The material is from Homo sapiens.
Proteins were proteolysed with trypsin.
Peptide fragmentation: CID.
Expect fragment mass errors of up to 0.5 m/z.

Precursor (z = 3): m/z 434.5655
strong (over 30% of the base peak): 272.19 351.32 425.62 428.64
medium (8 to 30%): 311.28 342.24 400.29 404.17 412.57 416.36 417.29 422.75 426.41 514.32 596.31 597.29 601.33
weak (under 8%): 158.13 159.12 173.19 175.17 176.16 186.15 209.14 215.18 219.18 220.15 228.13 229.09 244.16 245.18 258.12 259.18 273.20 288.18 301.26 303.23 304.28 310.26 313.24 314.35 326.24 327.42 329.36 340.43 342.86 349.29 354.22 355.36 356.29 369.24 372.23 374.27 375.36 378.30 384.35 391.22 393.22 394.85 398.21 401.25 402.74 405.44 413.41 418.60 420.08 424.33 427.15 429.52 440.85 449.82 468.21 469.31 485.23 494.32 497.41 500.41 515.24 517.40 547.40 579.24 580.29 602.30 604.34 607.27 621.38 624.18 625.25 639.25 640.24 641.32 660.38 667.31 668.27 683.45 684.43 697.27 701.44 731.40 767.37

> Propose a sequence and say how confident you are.
REDLSPSITQR, near certain, 99%

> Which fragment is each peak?
175.17 -> y1, 303.23 -> y2, 342.24 -> y6-18^2, 351.32 -> y6^2, 404.17 -> y3, 428.64 -> parent-18^3, 514.32 -> b4, 515.24 -> b4 13C, 517.40 -> y4, 601.33 -> b5, 602.30 -> b5 13C, 604.34 -> y5, 701.44 -> y6

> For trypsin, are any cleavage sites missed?
1 missed, following R1.

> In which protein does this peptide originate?
Nidogen-1 (NID1, P14543), residues 123 to 133.

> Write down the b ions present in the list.
b4 and b5.